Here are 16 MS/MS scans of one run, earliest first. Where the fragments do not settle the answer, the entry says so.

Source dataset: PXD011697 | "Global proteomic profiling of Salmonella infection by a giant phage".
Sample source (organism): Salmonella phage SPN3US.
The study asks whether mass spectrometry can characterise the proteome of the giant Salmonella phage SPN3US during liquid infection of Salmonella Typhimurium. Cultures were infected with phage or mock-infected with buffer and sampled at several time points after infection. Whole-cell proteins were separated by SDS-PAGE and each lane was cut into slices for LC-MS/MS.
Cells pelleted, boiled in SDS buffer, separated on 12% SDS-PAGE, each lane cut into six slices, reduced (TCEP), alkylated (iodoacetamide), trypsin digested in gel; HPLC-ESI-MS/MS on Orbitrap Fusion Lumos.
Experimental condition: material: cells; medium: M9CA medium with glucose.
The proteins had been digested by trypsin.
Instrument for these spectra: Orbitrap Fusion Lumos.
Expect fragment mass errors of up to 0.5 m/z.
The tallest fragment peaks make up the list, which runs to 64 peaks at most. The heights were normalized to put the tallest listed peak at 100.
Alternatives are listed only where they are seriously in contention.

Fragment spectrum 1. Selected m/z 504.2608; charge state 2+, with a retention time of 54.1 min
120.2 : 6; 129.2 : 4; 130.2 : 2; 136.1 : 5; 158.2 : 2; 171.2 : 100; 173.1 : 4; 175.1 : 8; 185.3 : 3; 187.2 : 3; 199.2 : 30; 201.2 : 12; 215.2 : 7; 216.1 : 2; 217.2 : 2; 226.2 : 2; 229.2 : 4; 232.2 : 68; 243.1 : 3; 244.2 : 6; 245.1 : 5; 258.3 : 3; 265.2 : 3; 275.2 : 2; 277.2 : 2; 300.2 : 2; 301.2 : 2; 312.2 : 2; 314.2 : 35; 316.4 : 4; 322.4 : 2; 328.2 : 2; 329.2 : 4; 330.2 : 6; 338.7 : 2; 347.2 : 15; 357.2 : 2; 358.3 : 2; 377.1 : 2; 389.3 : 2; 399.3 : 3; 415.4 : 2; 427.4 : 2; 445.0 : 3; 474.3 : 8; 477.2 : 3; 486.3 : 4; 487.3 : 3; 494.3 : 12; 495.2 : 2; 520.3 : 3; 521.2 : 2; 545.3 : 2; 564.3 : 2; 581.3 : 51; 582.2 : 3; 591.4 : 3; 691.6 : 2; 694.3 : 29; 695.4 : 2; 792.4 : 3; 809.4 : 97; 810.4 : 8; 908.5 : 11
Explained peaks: {"175.1": "y1", "232.2": "y2", "347.2": "y3", "494.3": "y4", "581.3": "y5", "694.3": "y6", "809.4": "y7", "908.5": "y8", "199.2": "b2", "314.2": "b3", "427.4": "b4", "215.2": "y2-NH3", "329.2": "y3-H2O", "330.2": "y3-NH3", "564.3": "y5-NH3", "792.4": "y7-NH3", "171.2": "a2", "399.3": "a4", "486.3": "a5", "120.2": "F immonium", "495.2": "y4 iso1", "582.2": "y5 iso1", "695.4": "y6 iso1", "810.4": "y7 iso1"}
Candidate: VVDISFN[Deamidated]GR
Confidence: 99%

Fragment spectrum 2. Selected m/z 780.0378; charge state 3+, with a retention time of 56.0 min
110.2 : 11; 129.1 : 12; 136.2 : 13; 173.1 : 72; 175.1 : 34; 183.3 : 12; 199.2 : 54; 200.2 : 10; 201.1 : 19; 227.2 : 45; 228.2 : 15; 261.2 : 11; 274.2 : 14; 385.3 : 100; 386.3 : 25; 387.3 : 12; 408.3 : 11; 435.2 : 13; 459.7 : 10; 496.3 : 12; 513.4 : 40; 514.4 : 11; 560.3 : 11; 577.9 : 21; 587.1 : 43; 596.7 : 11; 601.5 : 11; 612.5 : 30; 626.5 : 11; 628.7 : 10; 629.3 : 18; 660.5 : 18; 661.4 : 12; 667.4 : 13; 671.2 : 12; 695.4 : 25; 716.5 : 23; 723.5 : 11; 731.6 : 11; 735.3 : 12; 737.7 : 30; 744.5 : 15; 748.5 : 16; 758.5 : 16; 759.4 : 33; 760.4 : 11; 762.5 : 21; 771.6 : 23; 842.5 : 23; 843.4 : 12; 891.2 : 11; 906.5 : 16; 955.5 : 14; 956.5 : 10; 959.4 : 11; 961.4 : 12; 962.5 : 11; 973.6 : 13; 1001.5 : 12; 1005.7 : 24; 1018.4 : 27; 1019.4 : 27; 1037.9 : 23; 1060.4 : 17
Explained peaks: {"175.1": "y1", "385.3": "y3", "513.4": "y4", "906.5": "y7", "201.1": "b2", "961.4": "b9", "1018.4": "b10", "587.1": "b12++", "660.5": "b13++", "496.3": "y4-NH3", "667.4": "b6-NH3", "577.9": "b12-H2O++", "173.1": "a2", "612.5": "y5 or y10++", "1001.5": "y8-H2O or b10-NH3", "136.2": "Y immonium", "386.3": "y3 iso1", "514.4": "y4 iso1"}
Candidate: TVDDRPYGGGPGM[Oxidation]LMM[Dioxidation]VQPLR
Confidence: 55%
Other possibilities: TVDDRPYGGGPGM[Oxidation]LM[Dioxidation]MVQPLR (25%); TVDDRPYGGGPGMLM[Dioxidation]M[Oxidation]VQPLR (10%)

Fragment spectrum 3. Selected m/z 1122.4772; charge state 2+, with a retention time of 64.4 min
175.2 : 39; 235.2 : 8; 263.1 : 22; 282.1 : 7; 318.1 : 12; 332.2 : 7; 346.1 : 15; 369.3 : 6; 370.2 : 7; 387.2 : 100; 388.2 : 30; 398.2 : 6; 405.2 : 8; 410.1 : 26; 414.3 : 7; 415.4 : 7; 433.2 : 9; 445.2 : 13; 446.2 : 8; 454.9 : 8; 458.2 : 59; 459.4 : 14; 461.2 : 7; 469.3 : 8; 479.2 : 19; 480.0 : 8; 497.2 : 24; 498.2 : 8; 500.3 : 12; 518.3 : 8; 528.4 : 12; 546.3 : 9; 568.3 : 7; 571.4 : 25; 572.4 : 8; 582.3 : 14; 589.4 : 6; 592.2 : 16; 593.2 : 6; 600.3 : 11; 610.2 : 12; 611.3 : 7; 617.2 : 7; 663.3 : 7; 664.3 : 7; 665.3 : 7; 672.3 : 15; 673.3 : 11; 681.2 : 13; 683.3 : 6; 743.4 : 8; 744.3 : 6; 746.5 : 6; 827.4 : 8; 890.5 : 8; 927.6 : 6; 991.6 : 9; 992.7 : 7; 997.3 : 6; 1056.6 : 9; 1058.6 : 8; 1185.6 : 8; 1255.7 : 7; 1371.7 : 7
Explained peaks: {"175.2": "y1", "387.2": "y3", "458.2": "y4", "571.4": "y5", "672.3": "y6", "743.4": "y7", "890.5": "y8", "991.6": "y9", "410.1": "b3", "497.2": "b4", "610.2": "b5", "681.2": "b6", "369.3": "y3-H2O", "370.2": "y3-NH3", "479.2": "b4-H2O", "592.2": "b5-H2O", "663.3": "b6-H2O", "664.3": "b6-NH3", "469.3": "a4", "582.3": "a5", "388.2": "y3 iso1", "459.4": "y4 iso1", "498.2": "b4 iso1", "572.4": "y5 iso1", "593.2": "b5-H2O iso1", "992.7": "y9 iso1"}
Candidate: M[Dioxidation]DMSLAEDAQETM[Oxidation]ATLAPDR
Confidence: 45%
Other possibilities: MDM[Dioxidation]SLAEDAQETM[Oxidation]ATLAPDR (40%)

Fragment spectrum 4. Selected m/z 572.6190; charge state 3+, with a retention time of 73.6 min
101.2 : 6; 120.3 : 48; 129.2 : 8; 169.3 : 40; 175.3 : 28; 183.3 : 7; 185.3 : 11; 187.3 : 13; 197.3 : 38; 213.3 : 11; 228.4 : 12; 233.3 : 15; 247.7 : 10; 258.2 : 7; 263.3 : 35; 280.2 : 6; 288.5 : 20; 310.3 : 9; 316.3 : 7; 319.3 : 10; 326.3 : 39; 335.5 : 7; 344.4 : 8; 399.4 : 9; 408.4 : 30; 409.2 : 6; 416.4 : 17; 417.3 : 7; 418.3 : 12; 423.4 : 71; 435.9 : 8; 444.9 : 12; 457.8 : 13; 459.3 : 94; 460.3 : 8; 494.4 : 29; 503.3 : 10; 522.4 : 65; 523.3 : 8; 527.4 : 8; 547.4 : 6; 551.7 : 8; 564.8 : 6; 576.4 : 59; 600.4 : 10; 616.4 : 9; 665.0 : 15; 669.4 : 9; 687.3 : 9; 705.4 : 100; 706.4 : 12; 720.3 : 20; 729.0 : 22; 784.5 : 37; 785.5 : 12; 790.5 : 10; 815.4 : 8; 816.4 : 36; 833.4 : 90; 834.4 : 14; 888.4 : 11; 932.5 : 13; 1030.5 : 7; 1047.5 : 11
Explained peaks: {"175.3": "y1", "416.4": "y3", "576.4": "y4", "705.4": "y5", "833.4": "y6", "932.5": "y7", "1047.5": "y8", "197.3": "b2", "326.3": "b3", "423.4": "b4", "522.4": "b5", "669.4": "b6", "335.5": "b6++", "784.5": "b7", "815.4": "y6-H2O", "1030.5": "y8-NH3", "169.3": "a2", "494.4": "a5", "120.3": "F immonium", "523.3": "b5 iso1", "706.4": "y5 iso1", "785.5": "b7 iso1", "834.4": "y6 iso1"}
Candidate: [Delta:H(2)C(2)]-LGEPVFDVQEC[Carbamidomethyl]QIR
Confidence: 90%

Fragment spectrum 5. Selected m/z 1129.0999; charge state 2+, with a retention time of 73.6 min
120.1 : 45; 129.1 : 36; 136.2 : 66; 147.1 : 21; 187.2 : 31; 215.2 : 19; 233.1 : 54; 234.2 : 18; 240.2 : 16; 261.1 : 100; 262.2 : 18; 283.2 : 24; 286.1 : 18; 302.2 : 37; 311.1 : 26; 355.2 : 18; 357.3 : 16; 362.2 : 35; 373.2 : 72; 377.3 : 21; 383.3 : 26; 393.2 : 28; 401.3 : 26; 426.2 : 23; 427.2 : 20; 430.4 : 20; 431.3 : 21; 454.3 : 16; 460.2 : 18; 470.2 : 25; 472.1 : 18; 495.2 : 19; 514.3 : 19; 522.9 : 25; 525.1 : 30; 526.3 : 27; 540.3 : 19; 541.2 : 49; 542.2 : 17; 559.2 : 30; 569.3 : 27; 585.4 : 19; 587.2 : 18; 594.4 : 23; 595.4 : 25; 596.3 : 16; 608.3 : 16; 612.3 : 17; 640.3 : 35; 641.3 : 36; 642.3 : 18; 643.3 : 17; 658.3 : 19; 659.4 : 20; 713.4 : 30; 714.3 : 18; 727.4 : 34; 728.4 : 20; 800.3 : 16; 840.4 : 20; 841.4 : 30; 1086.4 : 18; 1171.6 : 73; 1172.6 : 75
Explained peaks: {"147.1": "y1", "373.2": "y3", "642.3": "y5", "713.4": "y6", "1171.6": "y10", "215.2": "b2", "286.1": "b3", "401.3": "b4", "472.1": "b5", "559.2": "b6", "658.3": "b7", "129.1": "y1-H2O", "355.2": "y3-H2O", "541.2": "b6-H2O", "640.3": "b7-H2O", "187.2": "a2", "136.2": "Y immonium", "542.2": "b6-H2O iso1"}
Candidate: VDADASVVDNVPVYVALRPEK selected as M+1
Confidence: 98%

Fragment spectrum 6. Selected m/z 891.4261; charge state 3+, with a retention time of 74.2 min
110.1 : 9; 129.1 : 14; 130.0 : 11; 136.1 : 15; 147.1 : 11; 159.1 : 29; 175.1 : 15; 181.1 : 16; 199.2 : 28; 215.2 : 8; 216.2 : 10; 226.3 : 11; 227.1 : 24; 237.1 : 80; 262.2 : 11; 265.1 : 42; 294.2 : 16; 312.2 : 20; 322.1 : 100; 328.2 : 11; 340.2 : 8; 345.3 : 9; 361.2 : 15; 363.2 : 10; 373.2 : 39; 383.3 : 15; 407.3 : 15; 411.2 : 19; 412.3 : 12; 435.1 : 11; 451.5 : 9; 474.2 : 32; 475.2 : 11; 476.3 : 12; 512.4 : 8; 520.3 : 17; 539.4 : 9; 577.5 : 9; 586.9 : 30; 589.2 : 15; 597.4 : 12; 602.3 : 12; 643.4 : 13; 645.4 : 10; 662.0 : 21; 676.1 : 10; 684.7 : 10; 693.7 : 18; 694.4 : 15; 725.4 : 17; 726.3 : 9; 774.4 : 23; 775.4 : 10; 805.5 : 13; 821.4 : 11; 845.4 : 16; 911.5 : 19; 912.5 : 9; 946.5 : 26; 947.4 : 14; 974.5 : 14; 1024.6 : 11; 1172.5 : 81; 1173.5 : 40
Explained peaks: {"175.1": "y1", "361.2": "y3", "181.1": "y3++", "474.2": "y4", "589.2": "y5", "774.4": "y7", "845.4": "y8", "946.5": "y9", "1172.5": "y11", "586.9": "y11++", "643.4": "y12++", "974.5": "y17++", "226.3": "b2", "539.4": "b5", "725.4": "b6", "363.2": "b6++", "911.5": "b7", "1024.6": "b8", "694.4": "b11++", "159.1": "W immonium", "475.2": "y4 iso1", "726.3": "b6 iso1", "775.4": "y7 iso1", "912.5": "b7 iso1", "947.4": "y9 iso1", "1173.5": "y11 iso1"}
Candidate: KPQNAWWLTN[Deamidated]M[Oxidation]IPETAGQDIGER
Confidence: 85%

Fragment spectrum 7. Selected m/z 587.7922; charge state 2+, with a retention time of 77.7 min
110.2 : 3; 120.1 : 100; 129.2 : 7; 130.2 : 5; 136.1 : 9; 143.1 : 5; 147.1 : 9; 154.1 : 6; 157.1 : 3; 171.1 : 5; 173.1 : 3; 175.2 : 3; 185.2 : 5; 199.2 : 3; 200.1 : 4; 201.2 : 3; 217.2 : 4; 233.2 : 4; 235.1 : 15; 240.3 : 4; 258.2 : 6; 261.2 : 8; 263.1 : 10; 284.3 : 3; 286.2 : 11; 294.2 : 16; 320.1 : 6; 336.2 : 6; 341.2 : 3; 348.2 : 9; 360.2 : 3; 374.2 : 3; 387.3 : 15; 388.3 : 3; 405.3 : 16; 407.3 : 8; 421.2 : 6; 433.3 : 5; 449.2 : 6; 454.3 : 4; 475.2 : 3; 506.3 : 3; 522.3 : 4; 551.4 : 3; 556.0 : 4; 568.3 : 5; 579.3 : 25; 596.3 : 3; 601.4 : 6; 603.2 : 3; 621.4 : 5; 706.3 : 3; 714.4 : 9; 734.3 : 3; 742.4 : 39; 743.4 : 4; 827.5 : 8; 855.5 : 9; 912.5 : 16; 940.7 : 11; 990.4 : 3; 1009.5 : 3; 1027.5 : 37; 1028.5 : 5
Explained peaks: {"147.1": "y1", "294.2": "y2", "407.3": "y3", "522.3": "y4", "579.3": "y5", "742.4": "y6", "855.5": "y7", "912.5": "y8", "1027.5": "y9", "263.1": "b2", "320.1": "b3", "433.3": "b4", "596.3": "b5", "1028.5": "b9", "129.2": "y1-H2O", "1009.5": "y9-H2O", "235.1": "a2", "405.3": "a4", "568.3": "a5", "136.1": "Y immonium", "743.4": "y6 iso1"}
Candidate: FN[Deamidated]GLYGDIFK
Confidence: 99%

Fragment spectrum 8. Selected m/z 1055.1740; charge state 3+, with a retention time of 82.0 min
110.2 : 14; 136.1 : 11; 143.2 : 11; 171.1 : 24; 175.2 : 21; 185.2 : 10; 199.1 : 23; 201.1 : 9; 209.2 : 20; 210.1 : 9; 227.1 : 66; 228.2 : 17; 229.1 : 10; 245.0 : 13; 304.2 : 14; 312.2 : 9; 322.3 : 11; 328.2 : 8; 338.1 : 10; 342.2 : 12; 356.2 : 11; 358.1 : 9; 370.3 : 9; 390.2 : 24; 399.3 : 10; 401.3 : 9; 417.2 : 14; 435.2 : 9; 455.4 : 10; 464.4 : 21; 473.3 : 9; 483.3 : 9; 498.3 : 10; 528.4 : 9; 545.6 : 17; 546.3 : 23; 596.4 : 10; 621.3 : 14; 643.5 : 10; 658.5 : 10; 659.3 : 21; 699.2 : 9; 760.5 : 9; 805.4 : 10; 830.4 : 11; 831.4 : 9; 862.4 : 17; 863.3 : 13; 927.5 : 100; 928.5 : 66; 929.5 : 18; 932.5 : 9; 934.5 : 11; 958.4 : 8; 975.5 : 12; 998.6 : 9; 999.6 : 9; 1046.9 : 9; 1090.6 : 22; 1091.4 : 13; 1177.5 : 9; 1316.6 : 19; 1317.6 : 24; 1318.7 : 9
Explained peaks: {"175.2": "y1", "304.2": "y2", "417.2": "y3", "209.2": "y3++", "546.3": "y4", "659.3": "y5", "830.4": "y7", "927.5": "y8", "464.4": "y8++", "1316.6": "y11", "171.1": "b2", "370.3": "b5", "498.3": "b7", "699.2": "b9", "862.4": "b10", "975.5": "b11", "958.4": "b11-NH3", "342.2": "a5", "1090.6": "y9 or b12", "136.1": "Y immonium", "928.5": "y8 iso1"}
Candidate: VAAGAGASNYIN[Deamidated]TIAVEDEPEYPGNLELER
Confidence: 35%

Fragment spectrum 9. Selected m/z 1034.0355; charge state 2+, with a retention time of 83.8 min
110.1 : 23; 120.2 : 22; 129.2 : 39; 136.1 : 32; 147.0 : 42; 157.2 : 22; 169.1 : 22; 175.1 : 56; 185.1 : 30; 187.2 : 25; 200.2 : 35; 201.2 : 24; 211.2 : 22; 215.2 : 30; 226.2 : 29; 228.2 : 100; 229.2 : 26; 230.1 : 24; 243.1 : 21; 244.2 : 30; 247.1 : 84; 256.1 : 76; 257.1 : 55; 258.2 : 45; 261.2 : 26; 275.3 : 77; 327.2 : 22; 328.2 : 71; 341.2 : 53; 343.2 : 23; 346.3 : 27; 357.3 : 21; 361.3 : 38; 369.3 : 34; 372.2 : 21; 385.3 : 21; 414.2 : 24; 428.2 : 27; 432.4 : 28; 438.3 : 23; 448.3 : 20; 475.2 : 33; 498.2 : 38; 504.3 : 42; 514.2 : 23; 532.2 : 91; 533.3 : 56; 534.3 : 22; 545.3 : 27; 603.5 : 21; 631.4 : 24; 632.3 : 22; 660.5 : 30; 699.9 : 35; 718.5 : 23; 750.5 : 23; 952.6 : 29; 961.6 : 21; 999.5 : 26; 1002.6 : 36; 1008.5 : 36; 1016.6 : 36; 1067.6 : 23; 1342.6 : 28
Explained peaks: {"147.0": "y1", "361.3": "y3", "432.4": "y4", "545.3": "y5", "660.5": "y6", "275.3": "b2", "346.3": "b3", "475.2": "b4", "532.2": "b5", "631.4": "b6", "243.1": "y2-NH3", "343.2": "y3-H2O", "328.2": "b3-H2O", "514.2": "b5-H2O", "247.1": "a2", "120.2": "F immonium", "136.1": "Y immonium"}
Candidate: [Delta:H(2)C(2)]-FTAEGVQEIDYKDIATLK
Confidence: 90%

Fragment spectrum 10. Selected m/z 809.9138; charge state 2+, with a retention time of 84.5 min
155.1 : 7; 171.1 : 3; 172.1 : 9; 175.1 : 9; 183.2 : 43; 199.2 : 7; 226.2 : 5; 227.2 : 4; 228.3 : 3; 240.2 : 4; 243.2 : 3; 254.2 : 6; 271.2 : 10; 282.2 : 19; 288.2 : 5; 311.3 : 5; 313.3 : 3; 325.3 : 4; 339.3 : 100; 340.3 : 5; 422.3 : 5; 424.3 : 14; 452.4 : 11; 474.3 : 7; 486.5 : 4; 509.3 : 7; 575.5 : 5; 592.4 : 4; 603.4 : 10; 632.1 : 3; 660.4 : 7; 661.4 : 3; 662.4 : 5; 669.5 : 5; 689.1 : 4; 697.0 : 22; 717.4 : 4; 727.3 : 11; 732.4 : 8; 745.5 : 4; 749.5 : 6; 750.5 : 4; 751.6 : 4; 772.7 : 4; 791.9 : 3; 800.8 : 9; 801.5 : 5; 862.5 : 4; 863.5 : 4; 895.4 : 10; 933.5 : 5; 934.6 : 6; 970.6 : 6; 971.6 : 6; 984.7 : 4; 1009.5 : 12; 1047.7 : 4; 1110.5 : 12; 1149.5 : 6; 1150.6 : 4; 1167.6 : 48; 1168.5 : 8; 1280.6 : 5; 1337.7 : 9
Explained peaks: {"175.1": "y1", "288.2": "y2", "474.3": "y3", "603.4": "y4", "732.4": "y5", "895.4": "y6", "1009.5": "y7", "1110.5": "y8", "1167.6": "y9", "1280.6": "y10", "1337.7": "y11", "669.5": "y11++", "183.2": "b2", "282.2": "b3", "339.3": "b4", "452.4": "b5", "509.3": "b6", "271.2": "y2-NH3", "1149.5": "y9-H2O", "592.4": "b7-H2O", "155.1": "a2", "254.2": "a3", "311.3": "a4", "424.3": "a5", "800.8": "precursor-H2O++", "1168.5": "y9 iso1"}
Candidate: [Delta:H(2)C(2)]-VGVGLGTNYEEWLR
Confidence: 90%

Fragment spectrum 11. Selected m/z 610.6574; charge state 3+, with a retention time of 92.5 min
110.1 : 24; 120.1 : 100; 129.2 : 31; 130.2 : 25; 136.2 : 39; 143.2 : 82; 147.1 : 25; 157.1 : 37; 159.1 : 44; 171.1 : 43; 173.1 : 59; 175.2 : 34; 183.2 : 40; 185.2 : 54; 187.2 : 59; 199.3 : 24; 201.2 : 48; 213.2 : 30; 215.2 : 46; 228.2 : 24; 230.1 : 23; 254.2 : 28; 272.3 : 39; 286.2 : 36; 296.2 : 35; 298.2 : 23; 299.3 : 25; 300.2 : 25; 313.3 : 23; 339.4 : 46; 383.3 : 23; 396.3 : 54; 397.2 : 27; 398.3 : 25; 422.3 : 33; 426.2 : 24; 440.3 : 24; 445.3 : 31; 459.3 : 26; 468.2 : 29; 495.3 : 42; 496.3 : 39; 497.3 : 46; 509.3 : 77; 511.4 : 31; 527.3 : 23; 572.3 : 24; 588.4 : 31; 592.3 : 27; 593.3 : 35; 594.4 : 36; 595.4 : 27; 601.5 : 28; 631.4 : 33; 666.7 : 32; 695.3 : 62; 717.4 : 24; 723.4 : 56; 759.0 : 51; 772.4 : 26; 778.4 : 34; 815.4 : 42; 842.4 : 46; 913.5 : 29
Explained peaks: {"175.2": "y1", "459.3": "y3", "230.1": "y3++", "572.3": "y4", "772.4": "y6", "666.7": "y10++", "723.4": "y11++", "759.0": "y12++", "815.4": "y13++", "201.2": "b2", "157.1": "y1-H2O", "173.1": "a2", "286.2": "a3", "110.1": "H immonium"}
Candidate: VTLALDVW[Dioxidation]QSLLHM[Oxidation]R
Confidence: 80%

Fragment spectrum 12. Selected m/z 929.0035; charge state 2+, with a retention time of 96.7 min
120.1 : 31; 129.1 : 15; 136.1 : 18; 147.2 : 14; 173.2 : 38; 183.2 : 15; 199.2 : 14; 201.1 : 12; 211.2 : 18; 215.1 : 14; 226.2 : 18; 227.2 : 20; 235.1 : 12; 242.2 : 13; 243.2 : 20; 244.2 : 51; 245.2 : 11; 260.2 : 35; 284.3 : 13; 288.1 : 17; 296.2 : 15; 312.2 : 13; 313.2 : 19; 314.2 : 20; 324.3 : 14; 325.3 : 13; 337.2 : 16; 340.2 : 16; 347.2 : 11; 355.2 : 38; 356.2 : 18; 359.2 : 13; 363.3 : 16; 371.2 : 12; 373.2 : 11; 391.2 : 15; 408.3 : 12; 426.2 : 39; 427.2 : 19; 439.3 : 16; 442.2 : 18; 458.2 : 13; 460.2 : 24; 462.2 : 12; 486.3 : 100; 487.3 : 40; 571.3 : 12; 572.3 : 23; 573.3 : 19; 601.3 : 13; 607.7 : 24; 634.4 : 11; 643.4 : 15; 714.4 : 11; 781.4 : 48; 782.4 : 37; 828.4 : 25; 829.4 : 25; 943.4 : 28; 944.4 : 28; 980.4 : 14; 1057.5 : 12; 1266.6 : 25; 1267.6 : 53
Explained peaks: {"147.2": "y1", "260.2": "y2", "486.3": "y4", "601.3": "y5", "714.4": "y6", "829.4": "y7", "943.4": "y8", "1266.6": "y11", "173.2": "b2", "244.2": "b3", "391.2": "b4", "129.1": "y1-H2O", "242.2": "y2-H2O", "243.2": "y2-NH3", "371.2": "y3-H2O", "226.2": "b3-H2O", "373.2": "b4-H2O", "460.2": "b5-H2O", "363.3": "a4", "120.1": "F immonium", "487.3": "y4 iso1"}
Candidate: TAAFSLPLLNN[Deamidated]LDPELK
Confidence: 50%
Other possibilities: TAAFSLPLLN[Deamidated]NLDPELK (45%)

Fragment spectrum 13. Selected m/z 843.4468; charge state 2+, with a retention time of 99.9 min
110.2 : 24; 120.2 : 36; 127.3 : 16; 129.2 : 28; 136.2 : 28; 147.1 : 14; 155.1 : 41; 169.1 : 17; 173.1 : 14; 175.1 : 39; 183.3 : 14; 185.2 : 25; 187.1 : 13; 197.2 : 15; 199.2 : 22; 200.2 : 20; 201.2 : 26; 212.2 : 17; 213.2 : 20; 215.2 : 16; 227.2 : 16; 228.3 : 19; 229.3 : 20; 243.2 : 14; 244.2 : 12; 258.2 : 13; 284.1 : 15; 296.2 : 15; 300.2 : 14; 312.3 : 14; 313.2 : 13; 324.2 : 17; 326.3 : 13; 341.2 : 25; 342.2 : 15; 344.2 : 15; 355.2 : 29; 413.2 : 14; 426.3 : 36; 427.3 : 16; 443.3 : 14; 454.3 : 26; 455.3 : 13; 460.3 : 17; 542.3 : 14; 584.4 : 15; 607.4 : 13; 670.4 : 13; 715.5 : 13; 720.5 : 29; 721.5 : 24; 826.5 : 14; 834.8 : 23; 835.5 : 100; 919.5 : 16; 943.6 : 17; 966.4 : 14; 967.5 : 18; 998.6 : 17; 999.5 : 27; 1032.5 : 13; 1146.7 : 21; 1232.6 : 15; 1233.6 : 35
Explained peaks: {"175.1": "y1", "460.3": "y4", "607.4": "y5", "720.5": "y6", "835.5": "y7", "998.6": "y8", "1232.6": "y10", "155.1": "b1", "212.2": "b2", "341.2": "b3", "454.3": "b4", "966.4": "b8", "443.3": "y4-NH3", "324.2": "b3-NH3", "670.4": "b6-H2O", "426.3": "a4 or b7++", "120.2": "F immonium", "136.2": "Y immonium"}
Candidate: [Delta:H(2)C(2)]-KGELSFYDIFTLAR
Confidence: 85%

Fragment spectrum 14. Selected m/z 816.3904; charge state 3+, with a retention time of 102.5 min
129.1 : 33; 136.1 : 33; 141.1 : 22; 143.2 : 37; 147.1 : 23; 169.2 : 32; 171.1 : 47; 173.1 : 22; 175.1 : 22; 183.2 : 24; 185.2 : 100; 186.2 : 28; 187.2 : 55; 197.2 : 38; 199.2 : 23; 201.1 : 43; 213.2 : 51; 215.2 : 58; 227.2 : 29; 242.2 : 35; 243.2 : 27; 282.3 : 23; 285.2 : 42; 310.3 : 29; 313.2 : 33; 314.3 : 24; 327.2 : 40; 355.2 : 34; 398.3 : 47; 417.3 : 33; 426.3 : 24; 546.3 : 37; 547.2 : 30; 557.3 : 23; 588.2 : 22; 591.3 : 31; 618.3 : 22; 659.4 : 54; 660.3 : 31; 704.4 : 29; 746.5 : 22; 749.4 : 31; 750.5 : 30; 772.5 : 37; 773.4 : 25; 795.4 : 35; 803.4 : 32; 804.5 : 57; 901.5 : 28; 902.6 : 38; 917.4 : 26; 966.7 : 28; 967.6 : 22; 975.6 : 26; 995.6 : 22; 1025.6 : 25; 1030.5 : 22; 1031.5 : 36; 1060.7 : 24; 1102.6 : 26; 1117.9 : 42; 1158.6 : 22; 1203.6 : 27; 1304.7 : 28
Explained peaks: {"175.1": "y1", "417.3": "y4", "546.3": "y5", "659.4": "y6", "772.5": "y7", "901.5": "y8", "1030.5": "y9", "1102.6": "y20++", "242.2": "b3", "1031.5": "b10", "285.2": "y3-H2O", "660.3": "y6 iso1"}
Candidate: GSPEQAEQM[Oxidation]GISLAEELLENGAR selected as M+2
Confidence: 90%

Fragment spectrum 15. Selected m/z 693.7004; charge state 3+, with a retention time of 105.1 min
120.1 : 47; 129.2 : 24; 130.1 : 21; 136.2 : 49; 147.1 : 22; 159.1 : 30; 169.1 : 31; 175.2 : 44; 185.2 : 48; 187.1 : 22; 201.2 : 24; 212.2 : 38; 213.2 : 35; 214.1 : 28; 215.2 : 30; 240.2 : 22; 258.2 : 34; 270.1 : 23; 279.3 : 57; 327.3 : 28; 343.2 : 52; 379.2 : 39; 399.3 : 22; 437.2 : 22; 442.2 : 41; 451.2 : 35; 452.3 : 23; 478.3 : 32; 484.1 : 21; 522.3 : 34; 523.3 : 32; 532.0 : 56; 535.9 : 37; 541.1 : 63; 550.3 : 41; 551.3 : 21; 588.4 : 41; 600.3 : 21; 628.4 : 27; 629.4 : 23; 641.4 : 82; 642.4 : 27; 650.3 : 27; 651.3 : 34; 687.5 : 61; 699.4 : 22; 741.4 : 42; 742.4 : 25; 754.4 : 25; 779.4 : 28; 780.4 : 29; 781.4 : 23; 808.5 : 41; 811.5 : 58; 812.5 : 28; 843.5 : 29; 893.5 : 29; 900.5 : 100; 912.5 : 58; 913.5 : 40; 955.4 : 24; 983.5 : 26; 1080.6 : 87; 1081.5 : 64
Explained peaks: {"175.2": "y1", "379.2": "y3", "478.3": "y4", "641.4": "y5", "754.4": "y6", "811.5": "y7", "912.5": "y8", "983.5": "y9", "1080.6": "y10", "541.1": "y10++", "258.2": "b3", "600.3": "b6", "699.4": "b7", "240.2": "b3-H2O", "451.2": "b5-H2O", "327.3": "a4", "687.5": "precursor-H2O+++", "120.1": "F immonium", "136.2": "Y immonium", "159.1": "W immonium", "642.4": "y5 iso1", "812.5": "y7 iso1", "913.5": "y8 iso1", "1081.5": "y10 iso1"}
Candidate: SGIPNMVWLPATGIYVGFR selected as M+1
Confidence: 99%

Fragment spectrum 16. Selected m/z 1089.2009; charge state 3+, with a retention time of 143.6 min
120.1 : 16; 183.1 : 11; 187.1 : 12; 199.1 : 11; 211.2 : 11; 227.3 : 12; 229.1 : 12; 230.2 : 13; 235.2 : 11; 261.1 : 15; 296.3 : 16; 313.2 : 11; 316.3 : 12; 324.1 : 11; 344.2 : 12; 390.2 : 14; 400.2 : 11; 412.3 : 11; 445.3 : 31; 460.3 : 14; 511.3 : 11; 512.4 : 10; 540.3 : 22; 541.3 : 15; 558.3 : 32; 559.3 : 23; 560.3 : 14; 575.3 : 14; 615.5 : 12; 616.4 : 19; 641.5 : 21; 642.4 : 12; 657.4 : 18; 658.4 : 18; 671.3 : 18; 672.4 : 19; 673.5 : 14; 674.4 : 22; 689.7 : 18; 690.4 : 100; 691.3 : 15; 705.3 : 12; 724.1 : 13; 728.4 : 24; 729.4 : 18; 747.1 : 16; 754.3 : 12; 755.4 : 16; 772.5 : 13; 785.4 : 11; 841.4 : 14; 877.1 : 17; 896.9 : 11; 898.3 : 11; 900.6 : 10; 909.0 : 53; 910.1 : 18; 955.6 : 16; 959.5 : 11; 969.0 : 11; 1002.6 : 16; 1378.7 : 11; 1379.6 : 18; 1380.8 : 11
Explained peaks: {"558.3": "y17+++", "728.4": "b7", "187.1": "y2-NH3", "199.1": "b2-H2O", "120.1": "F immonium"}
Candidate: ESHTGESPYLTGKGFAGYPASLTGSVQHISGK selected as M+2
Confidence: 55%
Other possibilities: ESHTGESPYLTGKGFAGYPASLTGSVQ[Deamidated]HISGK selected as M+1 (5%)